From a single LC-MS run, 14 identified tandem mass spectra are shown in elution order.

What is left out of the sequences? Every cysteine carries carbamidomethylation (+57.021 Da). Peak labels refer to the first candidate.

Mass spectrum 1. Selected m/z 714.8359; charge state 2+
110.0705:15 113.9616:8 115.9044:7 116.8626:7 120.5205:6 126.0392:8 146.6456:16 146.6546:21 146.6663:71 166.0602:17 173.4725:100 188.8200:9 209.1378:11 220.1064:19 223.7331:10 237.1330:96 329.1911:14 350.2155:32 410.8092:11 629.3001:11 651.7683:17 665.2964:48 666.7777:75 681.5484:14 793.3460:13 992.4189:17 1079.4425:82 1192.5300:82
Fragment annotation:
110.0705	imm(H)
209.1378	a2
237.1330	b2
350.2155	b3
665.2964	y12^2+
992.4189	y9
1079.4425	y10
1192.5300	y11
Assignment: VHISEASNANACR
Confidence: 90%
Other contenders: none found
Modifications: only the fixed ones; Backbone bonds with an ion: 4 of 12; Protein's organism: Labeo rohita; Precursor neutral mass: 1427.657 Da

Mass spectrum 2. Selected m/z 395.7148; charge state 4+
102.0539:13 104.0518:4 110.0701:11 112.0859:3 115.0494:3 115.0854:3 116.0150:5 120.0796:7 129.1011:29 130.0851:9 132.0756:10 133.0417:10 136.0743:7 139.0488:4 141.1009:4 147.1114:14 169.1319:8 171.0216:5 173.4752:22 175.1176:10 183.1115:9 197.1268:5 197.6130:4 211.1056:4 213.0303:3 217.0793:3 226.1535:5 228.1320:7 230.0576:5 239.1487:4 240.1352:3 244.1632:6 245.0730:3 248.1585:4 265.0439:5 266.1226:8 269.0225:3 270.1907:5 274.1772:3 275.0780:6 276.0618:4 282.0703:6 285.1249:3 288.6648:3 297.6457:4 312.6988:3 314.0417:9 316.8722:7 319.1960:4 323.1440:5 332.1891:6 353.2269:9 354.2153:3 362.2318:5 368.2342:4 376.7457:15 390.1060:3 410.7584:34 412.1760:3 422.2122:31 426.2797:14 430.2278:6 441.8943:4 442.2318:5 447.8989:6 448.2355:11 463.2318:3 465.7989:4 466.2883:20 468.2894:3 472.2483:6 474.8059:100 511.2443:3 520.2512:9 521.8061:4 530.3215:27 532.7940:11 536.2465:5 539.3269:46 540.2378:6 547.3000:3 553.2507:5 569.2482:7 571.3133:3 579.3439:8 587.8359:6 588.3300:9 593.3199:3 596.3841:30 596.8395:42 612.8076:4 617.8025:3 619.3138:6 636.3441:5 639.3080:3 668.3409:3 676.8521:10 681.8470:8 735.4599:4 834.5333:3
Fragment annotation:
102.0539	imm(E)
112.0859	imm(R-NH3)
129.1011	y1-H2O
130.0851	y1-NH3
133.0417	imm(C(cam))
147.1114	y1
169.1319	internal PV-CO
197.1268	internal PV
211.1056	b2-NH3
217.0793	internal DE-CO
226.1535	y2-H2O
228.1320	b2
244.1632	y2
245.0730	internal DE
275.0780	internal NC
276.0618	internal CD
316.8722	y8^3+
353.2269	internal PVR
368.2342	y6-NH3^2+
376.7457	y6^2+
390.1060	internal NCD
426.2797	y7^2+
466.2883	y8-NH3^2+
474.8059	y8^2+
530.3215	y9-H2O^2+
539.3269	y9^2+
587.8359	y10-H2O^2+
588.3300	y10-NH3^2+
596.3841	y5
596.8395	y10^2+
668.3409	y11-NH3^2+
676.8521	y11^2+
735.4599	y6-NH3
834.5333	y7-NH3
Assignment: INCDEPVRPVRPK
Confidence: 99%
Other contenders: none found
Modifications: only the fixed ones; Backbone bonds with an ion: 9 of 12; Protein's organism: Labeo rohita; Precursor neutral mass: 1578.830 Da

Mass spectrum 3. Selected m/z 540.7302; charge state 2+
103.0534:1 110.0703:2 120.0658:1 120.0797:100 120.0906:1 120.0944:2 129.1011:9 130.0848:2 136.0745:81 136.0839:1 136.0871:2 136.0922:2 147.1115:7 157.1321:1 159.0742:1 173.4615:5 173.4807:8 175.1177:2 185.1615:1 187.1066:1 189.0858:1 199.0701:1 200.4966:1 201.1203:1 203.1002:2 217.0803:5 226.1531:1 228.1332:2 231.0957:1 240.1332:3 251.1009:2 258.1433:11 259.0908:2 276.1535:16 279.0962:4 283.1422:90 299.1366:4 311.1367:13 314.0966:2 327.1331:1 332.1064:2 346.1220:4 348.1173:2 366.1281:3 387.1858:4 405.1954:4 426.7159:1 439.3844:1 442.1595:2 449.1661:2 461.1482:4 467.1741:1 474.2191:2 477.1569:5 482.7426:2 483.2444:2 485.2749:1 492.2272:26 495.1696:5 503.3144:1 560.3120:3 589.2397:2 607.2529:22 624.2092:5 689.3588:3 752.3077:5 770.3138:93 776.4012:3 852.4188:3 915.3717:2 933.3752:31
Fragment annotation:
120.0797	imm(F)
129.1011	y1-H2O
130.0848	y1-NH3
136.0745	imm(Y)
147.1115	y1
189.0858	internal SE-CO
199.0701	internal SE-H2O
217.0803	internal SE
231.0957	internal EE-CO
251.1009	internal YD-CO
258.1433	y2-H2O
259.0908	internal EE
276.1535	y2
279.0962	internal YD
283.1422	a2
299.1366	internal YY-CO
311.1367	b2
314.0966	internal DSE-H2O
327.1331	internal YY
332.1064	internal DSE
346.1220	internal SEE
348.1173	internal YDS-H2O
366.1281	internal YDS
387.1858	y3-H2O
405.1954	y3
442.1595	internal YYD
461.1482	internal DSEE
474.2191	y4-H2O
492.2272	y4
495.1696	internal YDSE
589.2397	y5-H2O
607.2529	y5
752.3077	y6-H2O
770.3138	y6
915.3717	y7-H2O
933.3752	y7
Assignment: FYYDSEEK
Confidence: 99%
Other contenders: none found
Modifications: none; Backbone bonds with an ion: 7 of 7; Protein's organism: Labeo rohita; Precursor neutral mass: 1079.446 Da

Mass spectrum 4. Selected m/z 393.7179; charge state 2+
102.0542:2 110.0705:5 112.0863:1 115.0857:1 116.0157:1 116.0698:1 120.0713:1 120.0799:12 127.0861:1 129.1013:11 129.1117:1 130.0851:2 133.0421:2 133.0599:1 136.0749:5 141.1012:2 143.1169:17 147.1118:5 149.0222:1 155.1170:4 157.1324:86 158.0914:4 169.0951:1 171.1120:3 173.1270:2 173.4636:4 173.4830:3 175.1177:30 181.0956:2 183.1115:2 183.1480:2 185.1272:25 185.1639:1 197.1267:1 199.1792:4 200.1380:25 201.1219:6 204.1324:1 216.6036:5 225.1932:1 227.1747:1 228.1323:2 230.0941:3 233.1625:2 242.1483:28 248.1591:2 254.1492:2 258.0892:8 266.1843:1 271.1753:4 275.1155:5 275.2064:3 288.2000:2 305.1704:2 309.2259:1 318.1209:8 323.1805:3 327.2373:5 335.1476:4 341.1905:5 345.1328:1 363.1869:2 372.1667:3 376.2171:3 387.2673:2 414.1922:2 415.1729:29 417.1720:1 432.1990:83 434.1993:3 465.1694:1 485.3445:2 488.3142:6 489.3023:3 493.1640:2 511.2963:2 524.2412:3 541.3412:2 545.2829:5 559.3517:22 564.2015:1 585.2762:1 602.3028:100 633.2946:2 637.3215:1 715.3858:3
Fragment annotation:
112.0863	imm(R-NH3)
129.1117	imm(R)
133.0421	imm(C(cam))
143.1169	internal LG-CO
157.1324	a2
158.0914	y1-NH3
171.1120	internal LG
175.1177	y1
185.1272	b2
230.0941	internal PC-CO
242.1483	b3
258.0892	internal PC
318.1209	y2-NH3
335.1476	y2
414.1922	y3-H2O
415.1729	y3-NH3
432.1990	y3
545.2829	y4
585.2762	y5-NH3
602.3028	y5
715.3858	y6
Assignment: ALGIPCR
Confidence: 99%
Other contenders: none found
Modifications: only the fixed ones; Backbone bonds with an ion: 6 of 6; Precursor neutral mass: 785.421 Da

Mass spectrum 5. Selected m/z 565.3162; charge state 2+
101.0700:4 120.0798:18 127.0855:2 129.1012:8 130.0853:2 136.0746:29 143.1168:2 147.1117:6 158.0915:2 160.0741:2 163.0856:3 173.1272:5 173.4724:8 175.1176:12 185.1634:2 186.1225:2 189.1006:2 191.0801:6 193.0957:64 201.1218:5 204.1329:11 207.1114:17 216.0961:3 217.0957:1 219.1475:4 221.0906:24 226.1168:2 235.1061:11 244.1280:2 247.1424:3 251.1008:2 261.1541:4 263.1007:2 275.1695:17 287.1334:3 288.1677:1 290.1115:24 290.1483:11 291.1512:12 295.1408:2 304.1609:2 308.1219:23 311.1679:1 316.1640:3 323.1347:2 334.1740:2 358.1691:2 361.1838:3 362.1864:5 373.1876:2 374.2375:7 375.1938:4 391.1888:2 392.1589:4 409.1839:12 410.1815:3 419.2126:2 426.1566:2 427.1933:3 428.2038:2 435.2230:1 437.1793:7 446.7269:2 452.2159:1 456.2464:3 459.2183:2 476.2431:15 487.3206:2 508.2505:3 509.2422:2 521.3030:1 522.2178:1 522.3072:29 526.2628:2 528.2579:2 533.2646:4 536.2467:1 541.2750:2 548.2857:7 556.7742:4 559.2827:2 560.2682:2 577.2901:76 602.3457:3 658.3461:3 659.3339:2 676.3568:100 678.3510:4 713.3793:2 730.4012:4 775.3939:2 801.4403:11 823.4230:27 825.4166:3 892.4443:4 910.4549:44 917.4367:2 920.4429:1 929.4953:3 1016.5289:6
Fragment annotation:
101.0700	imm(Q)
129.1012	y1-H2O
130.0853	y1-NH3
147.1117	y1
173.1272	a2
201.1218	b2
244.1280	y2-NH3
261.1541	y2
311.1679	b3-H2O
374.2375	y3
456.2464	y8-H2O^2+
487.3206	y4
602.3457	y5
713.3793	y6-NH3
730.4012	y6
801.4403	y7
929.4953	y8
1016.5289	y9
Assignment: LSQAQDLLNK
Confidence: 90%
Other contenders: none found
Modifications: none; Backbone bonds with an ion: 9 of 9; Precursor neutral mass: 1128.618 Da
Looks chimeric with: GYSFVTTAER (2+), giving y1 175.1176, b2 221.0906, y2 304.1609, b3 308.1219, y3 375.1938, y4 476.2431, y5 577.2901, y6 676.3568, y7 823.4230, y8 910.4549

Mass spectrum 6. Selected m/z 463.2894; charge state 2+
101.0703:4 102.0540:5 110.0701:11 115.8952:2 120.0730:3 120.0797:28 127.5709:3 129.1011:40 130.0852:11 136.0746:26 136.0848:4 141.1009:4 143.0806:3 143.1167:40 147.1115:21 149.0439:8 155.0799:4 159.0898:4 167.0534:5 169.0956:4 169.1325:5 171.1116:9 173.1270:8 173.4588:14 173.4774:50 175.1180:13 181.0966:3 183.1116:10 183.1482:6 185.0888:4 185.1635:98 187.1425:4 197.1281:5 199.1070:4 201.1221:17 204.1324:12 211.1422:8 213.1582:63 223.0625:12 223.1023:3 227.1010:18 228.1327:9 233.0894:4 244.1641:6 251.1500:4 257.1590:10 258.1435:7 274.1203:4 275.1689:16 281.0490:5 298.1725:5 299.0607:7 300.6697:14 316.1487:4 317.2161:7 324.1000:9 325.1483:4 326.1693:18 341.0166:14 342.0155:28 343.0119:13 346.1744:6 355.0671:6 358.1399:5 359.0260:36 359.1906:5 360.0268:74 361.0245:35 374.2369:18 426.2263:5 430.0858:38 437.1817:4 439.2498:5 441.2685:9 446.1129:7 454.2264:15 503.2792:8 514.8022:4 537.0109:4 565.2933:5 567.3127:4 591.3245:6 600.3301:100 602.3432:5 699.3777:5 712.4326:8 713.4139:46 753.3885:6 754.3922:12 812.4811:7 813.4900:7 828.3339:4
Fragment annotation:
101.0703	imm(Q)
102.0540	imm(E)
129.1011	y1-H2O
130.0852	y1-NH3
147.1115	y1
185.1635	a2
213.1582	b2
257.1590	y2-H2O
258.1435	y2-NH3
275.1689	y2
300.6697	y5^2+
326.1693	internal PEV
374.2369	y3
439.2498	internal VIPE
454.2264	internal PEVQ
503.2792	y4
600.3301	y5
713.4139	y6
812.4811	y7
813.4900	y7 M+1
Assignment: IVIPEVQK
Confidence: 99%
Other contenders: none found
Modifications: none; Backbone bonds with an ion: 7 of 7; Precursor neutral mass: 924.564 Da

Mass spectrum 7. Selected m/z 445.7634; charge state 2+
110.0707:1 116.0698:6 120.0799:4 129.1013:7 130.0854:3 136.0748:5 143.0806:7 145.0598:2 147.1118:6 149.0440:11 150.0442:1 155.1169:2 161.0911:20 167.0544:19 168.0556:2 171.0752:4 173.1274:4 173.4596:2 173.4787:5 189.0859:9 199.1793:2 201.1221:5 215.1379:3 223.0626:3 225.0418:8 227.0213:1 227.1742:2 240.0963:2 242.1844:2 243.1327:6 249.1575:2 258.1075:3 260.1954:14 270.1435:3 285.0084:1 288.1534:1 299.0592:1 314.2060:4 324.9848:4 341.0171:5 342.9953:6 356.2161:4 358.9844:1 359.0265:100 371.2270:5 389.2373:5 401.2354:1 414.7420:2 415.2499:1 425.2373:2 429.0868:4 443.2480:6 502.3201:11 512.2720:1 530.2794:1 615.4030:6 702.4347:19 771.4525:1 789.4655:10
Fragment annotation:
129.1013	y1-H2O
130.0854	y1-NH3
147.1118	y1
161.0911	a2
171.0752	b2-H2O
189.0859	b2
242.1844	y2-H2O
258.1075	b3-H2O
260.1954	y2
270.1435	internal SSL-H2O
288.1534	internal SSL
314.2060	internal SLL
356.2161	internal LLE
371.2270	y3-H2O
389.2373	y3
401.2354	internal SSLL
443.2480	internal SLLE
502.3201	y4
615.4030	y5
702.4347	y6
771.4525	y7-H2O
789.4655	y7
Assignment: TSSLLELK
Confidence: 99%
Other contenders: none found
Modifications: none; Backbone bonds with an ion: 7 of 7; Protein's organism: Labeo rohita; Precursor neutral mass: 889.512 Da

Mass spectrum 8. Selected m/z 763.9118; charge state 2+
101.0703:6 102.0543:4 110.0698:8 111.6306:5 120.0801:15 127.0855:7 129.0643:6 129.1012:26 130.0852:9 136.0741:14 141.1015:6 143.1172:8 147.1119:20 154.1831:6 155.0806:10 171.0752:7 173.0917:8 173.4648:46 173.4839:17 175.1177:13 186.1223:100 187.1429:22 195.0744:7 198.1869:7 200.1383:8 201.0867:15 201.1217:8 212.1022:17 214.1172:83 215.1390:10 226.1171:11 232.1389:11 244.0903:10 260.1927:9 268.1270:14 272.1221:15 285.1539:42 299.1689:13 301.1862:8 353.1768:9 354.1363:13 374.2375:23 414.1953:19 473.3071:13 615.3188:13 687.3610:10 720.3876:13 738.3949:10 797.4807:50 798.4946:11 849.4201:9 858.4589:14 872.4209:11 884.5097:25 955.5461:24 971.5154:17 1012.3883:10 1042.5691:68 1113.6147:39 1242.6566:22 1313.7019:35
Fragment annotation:
102.0543	imm(E)
129.1012	y1-H2O
130.0852	y1-NH3
147.1119	y1
173.0917	internal AE-CO
186.1223	a2
201.0867	internal AE
212.1022	internal PN
214.1172	b2
260.1927	y2
268.1270	b3-NH3
272.1221	internal AEA
285.1539	b3
374.2375	y3
414.1953	b4
473.3071	y4
797.4807	y7
884.5097	y8
955.5461	y9
1042.5691	y10
1113.6147	y11
1242.6566	y12
1313.7019	y13
Assignment: NVAEASASPNLVNIK
Confidence: 99%
Other contenders: none found
Modifications: none; Backbone bonds with an ion: 11 of 14; Protein's organism: Labeo rohita; Precursor neutral mass: 1525.809 Da

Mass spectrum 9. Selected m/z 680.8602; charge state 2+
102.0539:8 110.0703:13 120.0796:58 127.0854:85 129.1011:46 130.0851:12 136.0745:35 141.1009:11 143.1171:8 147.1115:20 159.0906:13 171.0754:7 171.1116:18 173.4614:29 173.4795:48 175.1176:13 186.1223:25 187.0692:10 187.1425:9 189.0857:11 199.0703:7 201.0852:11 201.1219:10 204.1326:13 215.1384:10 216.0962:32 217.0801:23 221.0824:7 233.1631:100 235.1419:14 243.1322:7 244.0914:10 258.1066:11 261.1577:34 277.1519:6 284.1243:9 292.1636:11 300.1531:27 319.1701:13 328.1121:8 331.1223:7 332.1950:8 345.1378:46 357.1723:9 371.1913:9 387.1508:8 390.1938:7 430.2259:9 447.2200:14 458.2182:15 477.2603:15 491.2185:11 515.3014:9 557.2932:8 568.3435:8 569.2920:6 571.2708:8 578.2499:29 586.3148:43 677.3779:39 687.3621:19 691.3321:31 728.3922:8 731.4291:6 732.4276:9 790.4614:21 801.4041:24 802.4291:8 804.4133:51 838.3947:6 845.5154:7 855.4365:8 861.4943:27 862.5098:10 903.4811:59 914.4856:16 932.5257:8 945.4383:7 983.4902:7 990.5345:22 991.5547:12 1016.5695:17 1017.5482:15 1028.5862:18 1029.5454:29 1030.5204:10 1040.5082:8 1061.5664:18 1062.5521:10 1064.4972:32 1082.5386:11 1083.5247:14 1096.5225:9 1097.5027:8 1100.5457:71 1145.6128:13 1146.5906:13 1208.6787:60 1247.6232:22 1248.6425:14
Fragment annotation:
102.0539	imm(E)
175.1176	y1
199.0703	b2-NH3
216.0962	b2
319.1701	y3
328.1121	b3-NH3
345.1378	b3
430.2259	a4
458.2182	b4
491.2185	y5
557.2932	b5
578.2499	y6
691.3321	y7
804.4133	y8
903.4811	y9
1016.5695	y10
1082.5386	b11-NH3
1145.6128	y11
Assignment: TNEIVILSGDGSR
Confidence: 99%
Other contenders: none found
Modifications: none; Backbone bonds with an ion: 9 of 12; Protein's organism: Labeo rohita; Precursor neutral mass: 1359.706 Da

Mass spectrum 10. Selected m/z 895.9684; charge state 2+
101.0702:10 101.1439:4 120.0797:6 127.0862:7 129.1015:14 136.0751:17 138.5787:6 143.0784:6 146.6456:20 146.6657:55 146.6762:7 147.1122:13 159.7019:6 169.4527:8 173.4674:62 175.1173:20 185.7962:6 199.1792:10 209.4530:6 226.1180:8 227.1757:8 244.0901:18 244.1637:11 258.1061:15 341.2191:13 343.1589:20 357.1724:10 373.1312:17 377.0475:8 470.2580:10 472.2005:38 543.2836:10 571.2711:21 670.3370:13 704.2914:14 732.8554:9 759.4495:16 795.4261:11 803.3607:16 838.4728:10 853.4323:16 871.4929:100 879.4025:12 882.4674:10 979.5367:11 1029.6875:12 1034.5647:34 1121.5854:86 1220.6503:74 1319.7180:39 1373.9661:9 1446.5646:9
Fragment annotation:
101.0702	imm(Q)
136.0751	imm(Y)
175.1173	y1
244.0901	internal DQ
258.1061	internal QE
343.1589	b3
357.1724	internal QEV
373.1312	internal DQE
472.2005	b4
571.2711	b5
670.3370	b6
871.4929	y8
1034.5647	y9
1121.5854	y10
1220.6503	y11
1319.7180	y12
Assignment: VDQEVVSYPGQTVTLR
Confidence: 90%
Other contenders: none found
Modifications: none; Backbone bonds with an ion: 7 of 15; Protein's organism: Labeo rohita; Precursor neutral mass: 1789.922 Da

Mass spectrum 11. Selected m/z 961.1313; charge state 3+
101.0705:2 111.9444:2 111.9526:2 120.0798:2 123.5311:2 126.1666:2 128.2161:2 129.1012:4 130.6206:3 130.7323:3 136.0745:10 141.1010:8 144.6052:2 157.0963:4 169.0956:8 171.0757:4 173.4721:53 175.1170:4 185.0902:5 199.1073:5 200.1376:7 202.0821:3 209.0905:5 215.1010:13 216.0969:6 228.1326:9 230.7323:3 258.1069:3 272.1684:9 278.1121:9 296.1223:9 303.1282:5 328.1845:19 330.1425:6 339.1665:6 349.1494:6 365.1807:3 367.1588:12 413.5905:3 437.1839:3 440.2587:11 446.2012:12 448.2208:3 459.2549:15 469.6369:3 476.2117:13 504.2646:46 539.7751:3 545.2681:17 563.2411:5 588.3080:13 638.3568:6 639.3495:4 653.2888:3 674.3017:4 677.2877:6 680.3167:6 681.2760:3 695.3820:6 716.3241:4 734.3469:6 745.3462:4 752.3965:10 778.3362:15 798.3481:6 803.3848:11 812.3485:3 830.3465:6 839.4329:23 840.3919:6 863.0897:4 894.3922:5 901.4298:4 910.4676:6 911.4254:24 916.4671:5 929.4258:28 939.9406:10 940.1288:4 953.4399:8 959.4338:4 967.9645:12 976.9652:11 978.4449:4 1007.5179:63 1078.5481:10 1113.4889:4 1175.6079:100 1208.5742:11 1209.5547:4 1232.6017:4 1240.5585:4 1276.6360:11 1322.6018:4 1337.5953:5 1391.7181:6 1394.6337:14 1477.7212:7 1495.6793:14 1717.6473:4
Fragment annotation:
101.0705	imm(Q)
120.0798	imm(F)
136.0745	imm(Y)
141.1010	internal AP-CO
157.0963	internal PS-CO
169.0956	internal AP
175.1170	y1
185.0902	internal PS
199.1073	a2
202.0821	internal SN
209.0905	b2-H2O
216.0969	internal QS
272.1684	y2
296.1223	b3-H2O
303.1282	internal SNT
349.1494	internal SFN
367.1588	b4-H2O
440.2587	y4
446.2012	internal PSFN
476.2117	internal PSYQ
504.2646	y11^2+
539.7751	y12^2+
545.2681	internal PSFNV
563.2411	internal PSYQS
588.3080	y13^2+
638.3568	y6
677.2877	internal PSYQSN
695.3820	y7
716.3241	b7
752.3965	y8
803.3848	y17^2+
812.3485	b8-H2O
830.3465	b8
839.4329	y9
901.4298	a9
910.4676	y10
911.4254	b9-H2O
929.4258	b9
967.9645	y20-H2O^2+
976.9652	y20^2+
1007.5179	y11
1078.5481	y12
1175.6079	y13
1276.6360	y14
1477.7212	y16
Assignment: EPSAPSFNVPSYQSNTPAPASGGPTPAPR
Confidence: 99%
Other contenders: none found
Modifications: none; Backbone bonds with an ion: 17 of 28; Protein's organism: Labeo rohita; Precursor neutral mass: 2880.372 Da

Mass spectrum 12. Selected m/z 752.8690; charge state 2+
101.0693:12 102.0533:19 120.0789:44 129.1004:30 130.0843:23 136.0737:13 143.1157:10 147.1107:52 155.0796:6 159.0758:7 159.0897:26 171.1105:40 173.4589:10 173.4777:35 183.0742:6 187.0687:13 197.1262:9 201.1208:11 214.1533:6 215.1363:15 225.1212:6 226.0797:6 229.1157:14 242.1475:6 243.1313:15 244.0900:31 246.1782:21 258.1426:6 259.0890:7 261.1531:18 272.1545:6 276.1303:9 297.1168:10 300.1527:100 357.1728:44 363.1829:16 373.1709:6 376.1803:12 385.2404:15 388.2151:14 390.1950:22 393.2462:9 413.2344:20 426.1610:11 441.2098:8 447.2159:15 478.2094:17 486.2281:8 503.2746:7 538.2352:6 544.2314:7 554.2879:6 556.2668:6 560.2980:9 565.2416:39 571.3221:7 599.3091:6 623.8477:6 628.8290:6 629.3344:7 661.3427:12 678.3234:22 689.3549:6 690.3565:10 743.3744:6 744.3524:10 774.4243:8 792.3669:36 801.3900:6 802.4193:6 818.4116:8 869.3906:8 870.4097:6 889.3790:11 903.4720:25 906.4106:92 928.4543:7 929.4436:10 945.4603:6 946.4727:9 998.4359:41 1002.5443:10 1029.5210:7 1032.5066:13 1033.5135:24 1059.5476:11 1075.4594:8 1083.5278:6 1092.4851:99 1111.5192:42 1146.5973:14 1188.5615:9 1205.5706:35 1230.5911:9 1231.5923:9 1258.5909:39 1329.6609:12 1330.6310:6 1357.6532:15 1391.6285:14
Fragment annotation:
102.0533	imm(E)
129.1004	y1-H2O
130.0843	y1-NH3
143.1157	a2
147.1107	y1
159.0758	internal GE-CO
159.0897	imm(W)
171.1105	b2
187.0687	internal GE
201.1208	internal LS
215.1363	internal EL-CO
225.1212	internal EL-H2O
243.1313	internal EL
258.1426	y2-H2O
272.1545	a3
300.1527	b3
363.1829	y3
385.2404	a4
413.2344	b4
478.2094	y4
486.2281	internal GELW
538.2352	y9-NH3^2+
565.2416	y5
571.3221	a5
599.3091	b5
678.3234	y6
744.3524	p-NH3^2+
792.3669	y7
889.3790	y8-NH3
906.4106	y8
1075.4594	y9-NH3
1092.4851	y9
1205.5706	y10
1391.6285	y12
Assignment: LGELWNNLSDSEK
Confidence: 99%
Other contenders: none found
Modifications: none; Backbone bonds with an ion: 11 of 12; Precursor neutral mass: 1503.723 Da
Looks chimeric with: LDQLEELTLADNK (2+), giving b2 229.1157, y2 261.1531, b3 357.1728, y3 376.1803, y4 447.2159, y5 560.2980, y6 661.3427, y7 774.4243, y8 903.4720, y9 1032.5066

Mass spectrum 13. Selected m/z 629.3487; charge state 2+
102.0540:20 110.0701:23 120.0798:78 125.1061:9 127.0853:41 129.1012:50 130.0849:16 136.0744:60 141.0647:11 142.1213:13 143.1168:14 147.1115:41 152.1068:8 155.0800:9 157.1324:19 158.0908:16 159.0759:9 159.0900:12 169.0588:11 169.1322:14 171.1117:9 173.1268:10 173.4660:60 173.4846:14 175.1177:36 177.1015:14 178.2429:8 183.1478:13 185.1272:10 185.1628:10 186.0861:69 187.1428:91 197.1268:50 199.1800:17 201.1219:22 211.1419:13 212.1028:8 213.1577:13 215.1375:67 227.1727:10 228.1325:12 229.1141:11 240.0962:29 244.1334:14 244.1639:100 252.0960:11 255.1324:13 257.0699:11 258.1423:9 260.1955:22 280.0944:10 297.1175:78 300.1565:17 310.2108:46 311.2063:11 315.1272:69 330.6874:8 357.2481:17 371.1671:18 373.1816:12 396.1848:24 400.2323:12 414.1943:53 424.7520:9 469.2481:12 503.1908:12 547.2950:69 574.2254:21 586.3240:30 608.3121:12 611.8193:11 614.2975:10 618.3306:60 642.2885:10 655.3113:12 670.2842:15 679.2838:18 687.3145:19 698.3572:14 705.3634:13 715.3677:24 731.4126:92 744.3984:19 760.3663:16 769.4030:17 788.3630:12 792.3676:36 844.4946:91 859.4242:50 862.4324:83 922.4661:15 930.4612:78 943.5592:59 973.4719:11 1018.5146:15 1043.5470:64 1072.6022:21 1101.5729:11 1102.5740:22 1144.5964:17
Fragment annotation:
129.1012	y1-H2O
130.0849	y1-NH3
147.1115	y1
187.1428	a2
197.1268	b2-H2O
215.1375	b2
244.1639	y2
310.2108	b3-H2O
357.2481	y3
503.1908	internal DCNL
744.3984	y6
788.3630	b7
859.4242	y7
930.4612	y8
1043.5470	y9
1144.5964	y10
Assignment: LTLADCNLLPK
Confidence: 99%
Other contenders: none found
Modifications: only the fixed ones; Backbone bonds with an ion: 9 of 10; Precursor neutral mass: 1256.683 Da

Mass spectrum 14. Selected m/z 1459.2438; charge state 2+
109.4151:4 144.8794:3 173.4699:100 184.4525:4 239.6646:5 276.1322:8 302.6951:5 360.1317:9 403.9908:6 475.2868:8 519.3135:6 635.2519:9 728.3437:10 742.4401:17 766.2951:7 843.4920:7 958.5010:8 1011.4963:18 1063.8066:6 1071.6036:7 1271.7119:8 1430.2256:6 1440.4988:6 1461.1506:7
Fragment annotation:
276.1322	b2
360.1317	internal QCA
475.2868	y5
635.2519	b5
742.4401	y8
766.2951	b6
843.4920	y9
958.5010	y10
1071.6036	y11
1271.7119	y13
Assignment: FQCAQMPNQVLESISIIDTPGILSGAK
Confidence: 90%
Other contenders: none found
Modifications: only the fixed ones; Backbone bonds with an ion: 9 of 26; Protein's organism: Labeo rohita; Precursor neutral mass: 2916.473 Da

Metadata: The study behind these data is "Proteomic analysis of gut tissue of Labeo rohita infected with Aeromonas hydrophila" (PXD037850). Source organism: Labeo rohita. Proteomic comparison of intestine tissue of Labeo rohita (rohu) infected with Aeromonas hydrophila versus PBS-injected controls, sampled 48 hours after challenge. Label-free discovery proteomics on four pooled samples per group, with targeted SRM validation. The sample: material: intestine tissue; treatment: vehicle (PBS injection); time: 48 hours post infection. Digestion enzyme: trypsin. Spectra from Orbitrap Fusion, fragmentation method HCD.